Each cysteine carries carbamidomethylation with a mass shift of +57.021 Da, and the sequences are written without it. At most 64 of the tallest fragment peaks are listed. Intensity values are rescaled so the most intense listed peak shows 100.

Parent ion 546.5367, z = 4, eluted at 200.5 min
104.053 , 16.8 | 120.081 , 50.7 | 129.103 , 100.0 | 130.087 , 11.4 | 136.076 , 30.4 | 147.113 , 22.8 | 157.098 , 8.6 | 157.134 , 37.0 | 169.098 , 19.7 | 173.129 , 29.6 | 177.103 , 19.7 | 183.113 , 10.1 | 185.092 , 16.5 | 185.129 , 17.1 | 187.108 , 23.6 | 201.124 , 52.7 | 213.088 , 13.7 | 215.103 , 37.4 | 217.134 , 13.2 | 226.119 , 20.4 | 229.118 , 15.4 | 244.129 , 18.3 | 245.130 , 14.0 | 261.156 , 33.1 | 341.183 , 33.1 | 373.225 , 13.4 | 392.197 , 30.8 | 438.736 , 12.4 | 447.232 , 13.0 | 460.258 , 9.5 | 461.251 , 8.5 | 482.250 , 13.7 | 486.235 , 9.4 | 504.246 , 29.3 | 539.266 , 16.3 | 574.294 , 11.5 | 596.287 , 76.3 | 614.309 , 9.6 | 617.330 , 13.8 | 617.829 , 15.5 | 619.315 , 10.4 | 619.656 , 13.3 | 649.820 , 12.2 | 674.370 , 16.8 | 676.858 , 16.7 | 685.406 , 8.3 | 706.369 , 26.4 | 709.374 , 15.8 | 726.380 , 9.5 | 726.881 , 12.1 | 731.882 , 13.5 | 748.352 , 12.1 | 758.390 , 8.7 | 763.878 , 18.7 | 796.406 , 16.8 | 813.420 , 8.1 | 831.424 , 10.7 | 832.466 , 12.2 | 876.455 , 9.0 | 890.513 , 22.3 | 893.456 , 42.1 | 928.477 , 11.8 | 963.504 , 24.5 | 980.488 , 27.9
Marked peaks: 147.113 [y1 +K], 261.156 [y2 +N], 392.197 [y3 +M], 539.266 [y4 +F], 596.287 [y5 +G], 709.374 [y6 +I], 796.406 [y7 +S], 893.456 [y8 +P], 447.232 [y8²⁺], 980.488 [y9 +S], 676.858 [y12²⁺ +PFK], 758.390 [y13²⁺ +Y], 619.315 [y16³⁺ +PDK], 215.103 [b2 +VD], 831.424 [b7], 928.477 [b8 +P], 129.103 [y1-H2O], 130.087 [y1-NH3], 244.129 [y2-NH3], 813.420 [b7-H2O], 187.108 [a2], 157.098 [internal SP-CO], 173.129 [internal SI-CO], 183.113 [internal SI-H2O], 185.092 [internal SP], 201.124 [internal SI], 213.088 [internal PD], 217.134 [internal PF-CO], 229.118 [internal DL], 245.130 [internal PF], 341.183 [internal PDK], 373.225 [internal PFK], 460.258 [internal PFKS], 504.246 [internal PDKY], 104.053 [imm. M], 120.081 [imm. F], 136.076 [imm. Y]
Proposed sequence: VDLPDKYPFKSPSIGFMNK
Assignment confidence: 99%
Next best: nothing close
Elemental formula: C102H155N23O28S | Calculated mass: 2182.1133 Da | Precursor error: +2.0 ppm | From protein: Ubiquitin-conjugating enzyme E2 H (UBE2H, P62256) | Observed mass: 2182.118 Da

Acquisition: The sample derives from Homo sapiens. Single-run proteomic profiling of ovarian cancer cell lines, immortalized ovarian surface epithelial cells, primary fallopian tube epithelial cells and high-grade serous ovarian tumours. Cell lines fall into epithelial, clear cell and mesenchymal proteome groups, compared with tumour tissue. Enzymatic digestion was performed using trypsin. These are HCD spectra.